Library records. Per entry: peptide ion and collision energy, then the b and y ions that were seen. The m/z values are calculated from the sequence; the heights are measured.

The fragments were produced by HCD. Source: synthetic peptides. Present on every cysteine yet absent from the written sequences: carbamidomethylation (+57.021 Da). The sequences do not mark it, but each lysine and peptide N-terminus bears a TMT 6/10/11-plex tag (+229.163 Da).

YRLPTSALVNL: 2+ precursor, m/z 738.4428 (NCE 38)
132.102(5) [y1],
246.145(30) [y2],
345.213(3) [y3],
393.234(2) [b1],
430.763(3) [b5^2],
474.279(17) [b6^2],
509.798(81) [b7^2],
549.335(8) [b2],
566.340(100) [b8^2],
615.874(33) [b9^2],
616.366(22) [y6],
662.419(2) [b3],
672.896(19) [b10^2],
947.551(3) [b6],
1018.588(13) [b7],
1131.672(15) [b8],
1230.741(3) [b9]

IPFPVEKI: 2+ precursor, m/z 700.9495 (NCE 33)
343.254(100) [b1],
407.765(10) [y5^2],
440.307(2) [b2],
481.300(2) [y6^2],
489.360(7) [y2],
529.826(6) [y7^2],
587.375(6) [b3],
618.402(5) [y3],
635.402(5) [b7^2],
717.471(1) [y4],
814.524(19) [y5],
912.539(1) [b6],
961.592(2) [y6],
1058.645(60) [y7]

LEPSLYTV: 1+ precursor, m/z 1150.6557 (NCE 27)
343.254(20) [b1],
472.297(100) [b2],
569.350(5) [b3],
656.382(17) [b4],
679.366(20) [y6],
769.466(46) [b5],
808.409(6) [y7],
932.529(60) [b6],
1033.577(28) [b7]

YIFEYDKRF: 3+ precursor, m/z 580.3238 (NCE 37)
166.086(5) [y1],
322.187(3) [y2],
340.226(100) [y3^2],
393.234(22) [b1],
397.740(3) [y4^2],
479.271(14) [y5^2],
506.318(37) [b2],
543.793(3) [y6^2],
617.327(8) [y7^2],
653.386(26) [b3],
673.869(8) [y8^2],
679.445(9) [y3],
709.392(9) [b7^2],
782.429(41) [b4],
794.472(3) [y4],
945.492(5) [b5],
957.536(2) [y5],
1060.519(48) [b6],
1086.578(5) [y6],
1233.646(5) [y7],
1346.731(2) [y8]

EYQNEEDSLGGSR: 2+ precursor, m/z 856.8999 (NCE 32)
175.119(13) [y1],
262.151(2) [y2],
319.172(3) [y3],
359.213(40) [b1],
376.194(8) [y4],
489.278(5) [y5],
522.276(18) [b2],
576.310(100) [y6],
650.335(19) [b3],
691.337(16) [y7],
764.378(12) [b4],
820.380(14) [y8],
893.420(16) [b5],
949.422(7) [y9],
1022.463(12) [b6],
1063.465(16) [y10],
1137.490(60) [b7],
1191.524(11) [y11],
1224.522(14) [b8],
1337.606(10) [b9],
1354.587(29) [y12],
1394.627(6) [b10],
1451.649(3) [b11],
1538.681(8) [b12]

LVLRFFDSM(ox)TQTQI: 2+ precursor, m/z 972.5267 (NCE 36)
132.102(3) [y1],
260.160(10) [y2],
343.254(33) [b1],
361.208(10) [y3],
442.323(20) [b2],
555.407(11) [b3],
560.839(100) [b7^2],
604.355(10) [b8^2],
677.873(6) [b9^2],
711.508(8) [b4],
792.426(25) [b11^2],
842.950(16) [b12^2],
906.979(7) [b13^2],
1005.645(6) [b6],
1120.672(32) [b7],
1207.704(5) [b8]

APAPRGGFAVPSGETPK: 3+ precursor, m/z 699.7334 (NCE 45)
237.168(3) [y2^2],
301.207(38) [b1],
361.729(5) [b5^2],
376.276(34) [y1],
398.260(6) [b2],
418.751(1) [b7^2],
469.297(36) [b3],
473.328(100) [y2],
492.285(8) [b8^2],
527.803(17) [b9^2],
566.350(1) [b4],
574.376(16) [y3],
577.338(7) [b10^2],
669.380(3) [b12^2],
697.891(2) [b13^2],
703.419(3) [y4],
722.451(3) [b5],
760.440(9) [y5],
847.472(15) [y6],
898.996(3) [y16^2],
944.525(21) [y7],
983.562(6) [b8],
1043.593(2) [y8],
1054.599(15) [b9],
1153.668(7) [b10],
1523.817(3) [b14]

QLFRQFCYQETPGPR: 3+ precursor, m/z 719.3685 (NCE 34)
120.081(47) [imm. F],
165.100(6) [y3^2],
175.119(46) [y1],
213.627(7) [y4^2],
272.172(11) [y2],
358.229(36) [b1],
387.745(34) [b4^2],
426.246(66) [y4],
451.774(11) [b5^2],
471.313(39) [b2],
525.308(17) [b6^2],
527.294(87) [y5],
605.324(46) [b7^2],
618.381(30) [b3],
656.336(39) [y6],
686.855(37) [b8^2],
750.885(43) [b9^2],
774.482(11) [b4],
784.395(37) [y7],
815.406(100) [b10^2],
843.396(20) [y13^2],
865.930(56) [b11^2],
899.938(34) [y14^2],
942.967(19) [b13^2],
947.458(40) [y8],
991.493(19) [b14^2],
1107.489(21) [y9],
1382.616(9) [y11]

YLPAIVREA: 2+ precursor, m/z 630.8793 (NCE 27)
219.098(5) [y2],
375.199(7) [y3],
393.234(74) [b1],
474.267(3) [y4],
506.318(100) [b2],
521.834(98) [b7^2],
586.355(51) [b8^2],
587.351(10) [y5],
674.407(13) [b4],
755.441(44) [y7],
787.492(20) [b5],
868.525(16) [y8],
886.560(8) [b6]

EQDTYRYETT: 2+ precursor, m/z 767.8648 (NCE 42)
120.066(8) [y1],
221.113(7) [y2],
359.213(36) [b1],
487.271(21) [b2],
511.759(15) [b6^2],
593.291(2) [b7^2],
602.298(100) [b3],
657.812(10) [b8^2],
669.320(7) [y5],
703.346(65) [b4],
708.336(4) [b9^2],
832.384(24) [y6],
866.409(23) [b5],
933.431(42) [y7],
1048.458(5) [y8],
1176.517(9) [y9],
1314.616(3) [b8]

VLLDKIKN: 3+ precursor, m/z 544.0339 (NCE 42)
329.239(86) [b1],
442.323(56) [b2],
480.834(67) [y4^2],
490.319(33) [y2],
514.349(26) [b5^2],
538.347(100) [y5^2],
555.407(21) [b3],
570.891(14) [b6^2],
594.889(21) [y6^2],
603.403(16) [y3],
651.431(42) [y7^2],
670.434(79) [b4],
960.661(2) [y4],
1075.688(5) [y5],
1188.772(2) [y6]

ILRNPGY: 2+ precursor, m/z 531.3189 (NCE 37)
182.081(17) [y1],
239.103(7) [y2],
336.155(91) [y3],
343.254(49) [b1],
363.745(100) [b4^2],
412.271(4) [b5^2],
440.782(26) [b6^2],
456.338(30) [b2],
606.299(16) [y5],
612.439(11) [b3],
719.383(40) [y6],
726.482(7) [b4]